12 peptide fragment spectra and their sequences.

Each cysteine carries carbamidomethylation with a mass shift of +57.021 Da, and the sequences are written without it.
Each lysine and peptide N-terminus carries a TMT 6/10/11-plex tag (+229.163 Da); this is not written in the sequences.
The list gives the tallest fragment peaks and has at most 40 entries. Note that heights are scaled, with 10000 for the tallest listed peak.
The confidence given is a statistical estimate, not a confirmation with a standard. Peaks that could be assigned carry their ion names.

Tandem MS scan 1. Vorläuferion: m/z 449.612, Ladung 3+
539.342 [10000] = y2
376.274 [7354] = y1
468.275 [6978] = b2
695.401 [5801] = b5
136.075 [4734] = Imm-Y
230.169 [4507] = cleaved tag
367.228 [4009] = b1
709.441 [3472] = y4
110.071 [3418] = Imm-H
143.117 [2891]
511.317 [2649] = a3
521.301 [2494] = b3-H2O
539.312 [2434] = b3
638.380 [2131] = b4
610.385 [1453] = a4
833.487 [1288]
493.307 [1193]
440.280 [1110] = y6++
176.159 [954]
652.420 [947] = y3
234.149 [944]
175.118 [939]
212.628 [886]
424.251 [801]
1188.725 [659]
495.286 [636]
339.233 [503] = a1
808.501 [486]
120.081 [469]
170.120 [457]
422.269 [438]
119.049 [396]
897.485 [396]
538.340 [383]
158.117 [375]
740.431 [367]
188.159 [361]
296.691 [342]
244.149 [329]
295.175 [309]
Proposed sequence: HTAVGIYK (prob. 99%)
Molecular formula: C57[13C]8H105N13[15N]2O15
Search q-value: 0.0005
Order not fixed by the main ion series: none

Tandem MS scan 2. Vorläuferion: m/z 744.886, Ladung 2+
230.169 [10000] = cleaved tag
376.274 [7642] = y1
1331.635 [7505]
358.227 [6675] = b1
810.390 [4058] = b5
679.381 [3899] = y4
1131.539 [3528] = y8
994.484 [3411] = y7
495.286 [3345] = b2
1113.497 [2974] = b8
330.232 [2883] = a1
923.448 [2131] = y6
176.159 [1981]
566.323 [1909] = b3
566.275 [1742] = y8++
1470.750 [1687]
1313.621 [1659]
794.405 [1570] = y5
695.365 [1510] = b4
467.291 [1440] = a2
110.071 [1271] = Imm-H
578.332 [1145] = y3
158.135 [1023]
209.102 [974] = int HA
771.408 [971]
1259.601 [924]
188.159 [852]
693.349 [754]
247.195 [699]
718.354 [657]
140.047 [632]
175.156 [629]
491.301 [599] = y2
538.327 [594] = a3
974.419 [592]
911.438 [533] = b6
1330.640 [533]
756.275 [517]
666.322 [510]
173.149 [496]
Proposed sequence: QHAEDTSDK (prob. 99%)
Molecular formula: C56[13C]8H103N15[15N]2O23
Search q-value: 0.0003
Order not fixed by the main ion series: none

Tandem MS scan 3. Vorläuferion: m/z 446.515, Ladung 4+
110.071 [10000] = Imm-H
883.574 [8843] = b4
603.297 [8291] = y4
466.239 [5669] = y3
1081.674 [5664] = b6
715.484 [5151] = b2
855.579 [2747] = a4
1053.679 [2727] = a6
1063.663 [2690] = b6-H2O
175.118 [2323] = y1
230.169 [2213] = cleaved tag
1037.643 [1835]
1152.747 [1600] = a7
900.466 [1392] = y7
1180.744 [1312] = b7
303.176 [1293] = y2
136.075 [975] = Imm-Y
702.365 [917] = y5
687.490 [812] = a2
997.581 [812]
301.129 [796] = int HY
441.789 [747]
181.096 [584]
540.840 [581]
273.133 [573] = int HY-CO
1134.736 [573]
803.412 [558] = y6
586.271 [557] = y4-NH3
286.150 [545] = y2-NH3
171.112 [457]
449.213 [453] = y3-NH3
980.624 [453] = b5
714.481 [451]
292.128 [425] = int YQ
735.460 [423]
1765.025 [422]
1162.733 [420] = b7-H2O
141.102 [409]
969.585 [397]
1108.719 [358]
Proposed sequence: QKPAPTVHYQR (prob. 99%)
Molecular formula: C75[13C]8H133N21[15N]2O20
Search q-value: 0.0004
Order not fixed by the main ion series: Q1-K2, P3-A4

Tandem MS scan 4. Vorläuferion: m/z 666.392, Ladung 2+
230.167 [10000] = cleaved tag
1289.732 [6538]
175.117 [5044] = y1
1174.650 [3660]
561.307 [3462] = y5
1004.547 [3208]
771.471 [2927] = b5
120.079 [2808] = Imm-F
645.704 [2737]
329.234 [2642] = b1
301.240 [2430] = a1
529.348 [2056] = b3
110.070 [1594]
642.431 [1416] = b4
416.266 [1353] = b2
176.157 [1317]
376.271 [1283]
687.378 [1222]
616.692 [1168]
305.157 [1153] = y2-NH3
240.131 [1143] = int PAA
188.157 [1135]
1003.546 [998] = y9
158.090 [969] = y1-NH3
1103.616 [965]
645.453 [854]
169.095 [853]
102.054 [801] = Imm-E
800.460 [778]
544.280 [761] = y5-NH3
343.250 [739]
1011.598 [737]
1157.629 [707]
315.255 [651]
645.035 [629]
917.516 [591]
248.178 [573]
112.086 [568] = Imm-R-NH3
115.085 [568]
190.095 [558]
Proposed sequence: VSLIEPAAFR (prob. 99%)
Molecular formula: C59[13C]4H103N14[15N]O16
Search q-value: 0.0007
Order not fixed by the main ion series: P6-F9

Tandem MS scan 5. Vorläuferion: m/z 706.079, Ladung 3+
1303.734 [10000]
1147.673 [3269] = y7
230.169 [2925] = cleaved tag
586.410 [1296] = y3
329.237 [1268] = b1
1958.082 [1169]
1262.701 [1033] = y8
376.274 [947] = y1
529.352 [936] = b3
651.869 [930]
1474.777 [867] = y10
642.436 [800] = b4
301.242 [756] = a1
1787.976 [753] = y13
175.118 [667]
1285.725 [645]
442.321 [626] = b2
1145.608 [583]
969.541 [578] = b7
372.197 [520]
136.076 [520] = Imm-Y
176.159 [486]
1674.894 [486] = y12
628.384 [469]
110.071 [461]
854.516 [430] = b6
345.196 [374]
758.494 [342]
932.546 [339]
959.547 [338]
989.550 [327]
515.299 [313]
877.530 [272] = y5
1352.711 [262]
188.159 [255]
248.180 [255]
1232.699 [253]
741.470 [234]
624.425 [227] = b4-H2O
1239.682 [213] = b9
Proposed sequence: VISLPDDNRYQPLK (prob. 99%)
Molecular formula: C90[13C]8H160N22[15N]2O27
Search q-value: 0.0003
Order not fixed by the main ion series: P5-D6, N8-R9, Y10-Q11, P12-L13

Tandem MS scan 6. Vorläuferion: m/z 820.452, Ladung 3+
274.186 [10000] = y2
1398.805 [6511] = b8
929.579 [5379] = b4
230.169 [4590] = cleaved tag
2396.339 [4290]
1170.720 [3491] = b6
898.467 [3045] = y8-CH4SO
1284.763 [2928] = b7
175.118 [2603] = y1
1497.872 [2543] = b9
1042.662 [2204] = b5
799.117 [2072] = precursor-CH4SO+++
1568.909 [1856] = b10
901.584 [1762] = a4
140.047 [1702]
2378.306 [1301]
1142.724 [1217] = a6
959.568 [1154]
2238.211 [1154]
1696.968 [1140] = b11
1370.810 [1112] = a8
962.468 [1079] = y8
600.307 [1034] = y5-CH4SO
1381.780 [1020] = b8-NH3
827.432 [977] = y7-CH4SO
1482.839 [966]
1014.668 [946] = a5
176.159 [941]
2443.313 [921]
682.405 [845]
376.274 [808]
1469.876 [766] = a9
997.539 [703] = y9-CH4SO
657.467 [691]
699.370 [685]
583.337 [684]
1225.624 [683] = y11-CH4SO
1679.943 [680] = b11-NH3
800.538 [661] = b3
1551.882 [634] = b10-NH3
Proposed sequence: VKNELQNNVAQVM(ox)QDVR (prob. 99%)
Molecular formula: C98[13C]8H181N29[15N]2O33S
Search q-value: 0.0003
Order not fixed by the main ion series: V1-N3, V12-D15

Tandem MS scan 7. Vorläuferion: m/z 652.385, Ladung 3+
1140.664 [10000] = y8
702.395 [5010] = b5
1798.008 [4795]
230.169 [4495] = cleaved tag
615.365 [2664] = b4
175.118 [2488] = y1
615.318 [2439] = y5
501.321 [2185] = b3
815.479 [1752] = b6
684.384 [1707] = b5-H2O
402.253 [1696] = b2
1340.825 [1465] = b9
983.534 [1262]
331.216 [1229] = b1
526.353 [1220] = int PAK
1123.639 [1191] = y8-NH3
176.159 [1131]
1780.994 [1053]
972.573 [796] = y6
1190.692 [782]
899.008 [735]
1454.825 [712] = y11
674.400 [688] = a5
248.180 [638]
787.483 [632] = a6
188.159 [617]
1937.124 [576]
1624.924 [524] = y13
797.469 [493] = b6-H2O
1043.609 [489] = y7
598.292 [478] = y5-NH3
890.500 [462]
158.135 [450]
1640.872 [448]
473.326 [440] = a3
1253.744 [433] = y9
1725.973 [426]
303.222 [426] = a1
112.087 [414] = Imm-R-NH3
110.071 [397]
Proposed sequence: TAVNSIPAKPSQQR (prob. 99%)
Molecular formula: C79[13C]8H149N23[15N]2O25
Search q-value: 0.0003
Order not fixed by the main ion series: P10-Q13

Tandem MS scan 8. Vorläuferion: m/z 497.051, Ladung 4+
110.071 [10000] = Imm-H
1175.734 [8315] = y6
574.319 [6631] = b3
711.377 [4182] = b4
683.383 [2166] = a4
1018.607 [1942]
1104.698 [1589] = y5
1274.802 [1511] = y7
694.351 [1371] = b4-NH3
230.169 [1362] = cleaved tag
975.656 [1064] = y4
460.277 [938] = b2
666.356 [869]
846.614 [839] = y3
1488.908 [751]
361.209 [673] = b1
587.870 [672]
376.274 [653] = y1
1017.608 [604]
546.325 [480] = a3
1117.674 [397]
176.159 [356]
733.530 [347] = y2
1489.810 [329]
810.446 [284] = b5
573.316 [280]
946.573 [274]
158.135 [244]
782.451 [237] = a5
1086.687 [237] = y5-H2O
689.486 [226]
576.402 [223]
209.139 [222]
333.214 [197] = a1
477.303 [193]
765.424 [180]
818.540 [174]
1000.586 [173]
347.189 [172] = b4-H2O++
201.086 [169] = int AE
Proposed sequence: MVNHVAEELKK (prob. 99%)
Molecular formula: C80[13C]12H156N19[15N]3O23S
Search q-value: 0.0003
Order not fixed by the main ion series: none

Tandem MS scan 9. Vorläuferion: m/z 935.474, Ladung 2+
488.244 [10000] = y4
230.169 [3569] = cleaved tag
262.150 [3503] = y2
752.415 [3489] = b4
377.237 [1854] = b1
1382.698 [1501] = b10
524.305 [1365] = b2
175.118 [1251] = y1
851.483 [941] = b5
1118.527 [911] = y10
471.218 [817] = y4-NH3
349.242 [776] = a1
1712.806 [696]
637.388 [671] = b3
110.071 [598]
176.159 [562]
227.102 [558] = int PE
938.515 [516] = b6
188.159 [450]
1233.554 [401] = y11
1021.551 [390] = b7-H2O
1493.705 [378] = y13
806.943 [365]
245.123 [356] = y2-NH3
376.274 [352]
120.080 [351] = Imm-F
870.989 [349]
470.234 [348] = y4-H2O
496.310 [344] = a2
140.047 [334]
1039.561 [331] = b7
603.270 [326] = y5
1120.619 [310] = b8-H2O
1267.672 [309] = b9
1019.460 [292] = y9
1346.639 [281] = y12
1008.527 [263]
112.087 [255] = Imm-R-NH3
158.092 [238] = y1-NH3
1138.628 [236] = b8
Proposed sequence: FFLDVSTVEDPESR (prob. 99%)
Molecular formula: C81[13C]4H129N18[15N]O28
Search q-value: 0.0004
Order not fixed by the main ion series: P11-E12

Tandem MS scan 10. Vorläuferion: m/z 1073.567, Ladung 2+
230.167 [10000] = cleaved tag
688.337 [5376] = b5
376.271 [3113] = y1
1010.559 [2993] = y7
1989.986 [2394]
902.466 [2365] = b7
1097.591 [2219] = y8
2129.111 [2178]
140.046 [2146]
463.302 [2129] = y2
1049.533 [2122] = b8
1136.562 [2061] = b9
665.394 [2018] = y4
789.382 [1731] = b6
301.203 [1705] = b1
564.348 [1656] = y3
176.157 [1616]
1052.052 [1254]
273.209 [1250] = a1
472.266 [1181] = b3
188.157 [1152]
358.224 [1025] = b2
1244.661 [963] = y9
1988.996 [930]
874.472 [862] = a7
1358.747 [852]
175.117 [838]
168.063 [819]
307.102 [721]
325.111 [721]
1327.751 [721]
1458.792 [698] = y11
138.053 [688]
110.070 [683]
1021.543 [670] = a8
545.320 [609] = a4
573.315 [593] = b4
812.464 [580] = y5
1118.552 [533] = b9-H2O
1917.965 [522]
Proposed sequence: AGNTDTLFSPTFTTSK (prob. 99%)
Molecular formula: C90[13C]8H154N20[15N]2O31
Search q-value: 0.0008
Order not fixed by the main ion series: P10-T11

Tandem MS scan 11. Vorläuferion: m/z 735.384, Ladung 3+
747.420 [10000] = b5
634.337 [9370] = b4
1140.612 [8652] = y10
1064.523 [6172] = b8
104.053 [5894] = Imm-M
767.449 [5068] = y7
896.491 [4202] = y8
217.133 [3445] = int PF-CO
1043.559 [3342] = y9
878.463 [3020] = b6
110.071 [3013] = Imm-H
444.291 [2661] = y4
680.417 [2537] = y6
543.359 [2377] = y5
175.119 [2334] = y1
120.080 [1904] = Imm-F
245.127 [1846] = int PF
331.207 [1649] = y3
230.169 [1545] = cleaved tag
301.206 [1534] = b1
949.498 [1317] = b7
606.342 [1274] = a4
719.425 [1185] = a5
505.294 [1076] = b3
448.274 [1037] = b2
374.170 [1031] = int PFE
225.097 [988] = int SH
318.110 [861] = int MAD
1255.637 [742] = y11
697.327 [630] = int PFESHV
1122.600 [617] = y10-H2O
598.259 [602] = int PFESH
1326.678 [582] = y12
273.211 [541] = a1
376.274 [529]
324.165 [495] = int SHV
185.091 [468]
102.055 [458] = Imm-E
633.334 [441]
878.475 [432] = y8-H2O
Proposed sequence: AFGELMADPFESHVLGVR (prob. 99%)
Molecular formula: C97[13C]4H155N24[15N]O28S
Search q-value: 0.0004
Order not fixed by the main ion series: G16-V17

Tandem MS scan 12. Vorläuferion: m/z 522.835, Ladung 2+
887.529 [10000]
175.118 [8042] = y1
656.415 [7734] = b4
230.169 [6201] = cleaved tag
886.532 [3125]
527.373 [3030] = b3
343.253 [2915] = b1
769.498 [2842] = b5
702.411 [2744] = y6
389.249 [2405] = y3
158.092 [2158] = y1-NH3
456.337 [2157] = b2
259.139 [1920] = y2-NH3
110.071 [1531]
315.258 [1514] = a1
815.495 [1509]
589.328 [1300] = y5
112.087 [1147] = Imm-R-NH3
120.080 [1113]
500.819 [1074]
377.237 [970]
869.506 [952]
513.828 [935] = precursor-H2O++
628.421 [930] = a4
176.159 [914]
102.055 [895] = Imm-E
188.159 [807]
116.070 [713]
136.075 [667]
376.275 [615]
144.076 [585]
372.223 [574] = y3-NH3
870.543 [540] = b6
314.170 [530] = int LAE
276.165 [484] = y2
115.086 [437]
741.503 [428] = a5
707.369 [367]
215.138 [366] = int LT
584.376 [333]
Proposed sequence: LLAELTR (prob. 99%)
Molecular formula: C44[13C]4H86N11[15N]O13
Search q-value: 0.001
Order not fixed by the main ion series: none

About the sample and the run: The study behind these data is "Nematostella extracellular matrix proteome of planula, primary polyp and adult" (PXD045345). The analysed material came from Nematostella vectensis. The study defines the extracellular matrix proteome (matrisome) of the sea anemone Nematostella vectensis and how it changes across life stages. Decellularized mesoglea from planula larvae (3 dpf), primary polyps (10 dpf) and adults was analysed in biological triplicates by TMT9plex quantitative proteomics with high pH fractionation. Proteins were cut into peptides with trypsin. Mass spectrometer used: Q Exactive.